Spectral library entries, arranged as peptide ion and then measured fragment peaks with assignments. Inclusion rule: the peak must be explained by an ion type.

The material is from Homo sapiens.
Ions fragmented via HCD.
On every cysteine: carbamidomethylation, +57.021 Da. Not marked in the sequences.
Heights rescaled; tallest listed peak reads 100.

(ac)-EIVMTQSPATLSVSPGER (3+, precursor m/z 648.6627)
- 285.144 | 100.0 (b2+),
- 545.268 | 71.9 (y5+),
- 731.369 | 68.5 (y7+),
- 384.213 | 51.9 (b3+),
- 458.234 | 39.6 (y4+),
- 175.119 | 32.5 (y1+),
- 644.337 | 31.1 (y6+),
- 101.071 | 27.8 (imm(Q)),
- 102.055 | 26.3 (imm(E)),
- 844.450 | 23.5 (y8+),
- 1113.581 | 22.7 (y11+),
- 256.129 | 17.9 (int. SPA)
Est. probability: 0.99

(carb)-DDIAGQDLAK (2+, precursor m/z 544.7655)
- 702.377 | 100.0 (y7+),
- 631.341 | 59.2 (y6+),
- 274.067 | 40.5 (b2+),
- 159.040 | 34.6 (b1+),
- 359.156 | 24.5 (a3+),
- 387.151 | 23.4 (b3+),
- 201.123 | 17.8 (y2-NH3+),
- 131.045 | 15.0 (a1+),
- 129.102 | 13.1 (y1-H2O+),
- 147.113 | 11.9 (y1+),
- 301.114 | 11.9 (int. GQD),
- 218.150 | 11.5 (y2+),
- 372.150 | 11.3 (int. AGQD),
- 331.234 | 9.6 (y3+),
- 446.261 | 8.6 (y4+),
- 930.487 | 6.6 (y9+),
- 229.118 | 6.5 (int. DI)
Est. probability: 0.99

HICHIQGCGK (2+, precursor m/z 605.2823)
- 223.155 | 100.0 (a2+),
- 110.071 | 92.9 (imm(H)),
- 251.149 | 53.1 (b2+),
- 959.418 | 45.9 (y8+),
- 129.102 | 43.3 (y1-H2O+),
- 421.185 | 29.3 (y4+),
- 411.182 | 22.5 (b3+),
- 204.134 | 21.4 (y2+),
- 549.243 | 20.4 (y5+),
- 799.386 | 18.8 (y7+),
- 662.325 | 18.2 (y6+),
- 147.113 | 16.9 (y1+),
- 532.219 | 15.5 (y5-NH3+),
- 298.096 | 14.6 (int. CH),
- 548.241 | 13.4 (b4+),
- 1072.494 | 13.1 (y9+),
- 186.123 | 11.5 (y2-H2O+),
- 661.321 | 11.0 (b5+),
- 130.086 | 9.5 (y1-NH3+),
- 364.164 | 9.3 (y3+),
- 789.379 | 8.3 (b6+),
- 942.394 | 8.0 (y8-NH3+),
- 101.071 | 7.2 (imm(Q)),
- 539.238 | 6.6 (int. CHIQ)
Est. probability: 0.99

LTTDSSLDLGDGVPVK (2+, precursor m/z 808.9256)
- 343.236 | 100.0 (y3+),
- 899.492 | 29.3 (y9+),
- 671.375 | 27.3 (y7+),
- 1012.577 | 23.6 (y10+),
- 1099.604 | 21.8 (y11+),
- 784.460 | 19.7 (y8+),
- 499.327 | 19.4 (y5+),
- 147.114 | 16.6 (y1+),
- 614.354 | 13.6 (y6+),
- 197.129 | 13.4 (b2-H2O+),
- 215.140 | 13.1 (b2+),
- 1402.716 | 7.6 (y14+),
- 1187.638 | 6.7 (y12+ 13C),
- 298.178 | 6.4 (b3-H2O+),
- 187.145 | 5.8 (a2+),
- 1274.625 | 5.8 (b13+),
- 1186.629 | 4.8 (y12+),
- 130.086 | 4.3 (y1-NH3+),
- 129.103 | 2.7 (y1-H2O+)
Est. probability: 0.99